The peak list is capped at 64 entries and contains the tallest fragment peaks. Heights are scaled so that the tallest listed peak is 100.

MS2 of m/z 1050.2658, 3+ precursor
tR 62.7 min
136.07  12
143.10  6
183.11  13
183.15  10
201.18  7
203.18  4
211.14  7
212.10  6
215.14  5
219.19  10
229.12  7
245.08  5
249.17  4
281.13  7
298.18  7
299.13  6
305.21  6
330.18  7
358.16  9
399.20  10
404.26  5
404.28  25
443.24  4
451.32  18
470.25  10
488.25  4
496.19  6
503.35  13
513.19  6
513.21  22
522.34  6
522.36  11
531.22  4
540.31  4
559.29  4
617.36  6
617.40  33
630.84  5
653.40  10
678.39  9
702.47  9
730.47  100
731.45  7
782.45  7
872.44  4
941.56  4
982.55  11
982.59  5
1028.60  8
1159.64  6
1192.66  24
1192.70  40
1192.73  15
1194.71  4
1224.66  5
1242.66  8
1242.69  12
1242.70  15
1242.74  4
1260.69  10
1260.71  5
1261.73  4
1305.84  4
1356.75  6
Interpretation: [iTRAQ8plex]-VVNIPNSMTILDELLPISIEMAK[iTRAQ8plex] (confident, 99%)
Modified residues: an iTRAQ 8-plex tag on the N-terminus and an iTRAQ 8-plex tag on K23
Matched intensity: 55%
Cleavages seen: 14 of 22
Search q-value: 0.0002
Measured neutral mass: 3147.776 Da
Peak annotations:
136.07  12 [?]
143.10  6 [?]
183.11  13 [?]
183.15  10 [internal IP-CO]
201.18  7 [?]
203.18  4 [?]
211.14  7 [internal IP]
212.10  6 [internal PN]
215.14  5 [internal TI]
219.19  10 [?]
229.12  7 [internal LD]
245.08  5 [internal DE]
249.17  4 [?]
281.13  7 [?]
298.18  7 [?]
299.13  6 [?]
305.21  6 [cleaved tag]
330.18  7 [?]
358.16  9 [internal LDE]
399.20  10 [?]
404.26  5 [?]
404.28  25 [b1]
443.24  4 [?]
451.32  18 [y1]
470.25  10 [?]
488.25  4 [?]
496.19  6 [?]
503.35  13 [b2]
513.19  6 [?]
513.21  22 [?]
522.34  6 [?]
522.36  11 [y2]
531.22  4 [?]
540.31  4 [?]
559.29  4 [?]
617.36  6 [?]
617.40  33 [b3]
630.84  5 [?]
653.40  10 [y3]
678.39  9 [?]
702.47  9 [?]
730.47  100 [b4]
731.45  7 [?]
782.45  7 [y4]
872.44  4 [?]
941.56  4 [b6]
982.55  11 [y6]
982.59  5 [?]
1028.60  8 [b7]
1159.64  6 [b8]
1192.66  24 [?]
1192.70  40 [y8]
1192.73  15 [?]
1194.71  4 [?]
1224.66  5 [?]
1242.66  8 [?]
1242.69  12 [b9-H2O]
1242.70  15 [?]
1242.74  4 [?]
1260.69  10 [b9]
1260.71  5 [?]
1261.73  4 [?]
1305.84  4 [?]
1356.75  6 [b10-NH3]

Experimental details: Source organism: Arachis hypogaea. Recorded for this sample: run type: fraction series; material: shell; extract: high-pH reversed-phase peptide fraction; itraq channels: mixed treatment conditions. The protease used was trypsin. Spectrometer: TripleTOF 5600.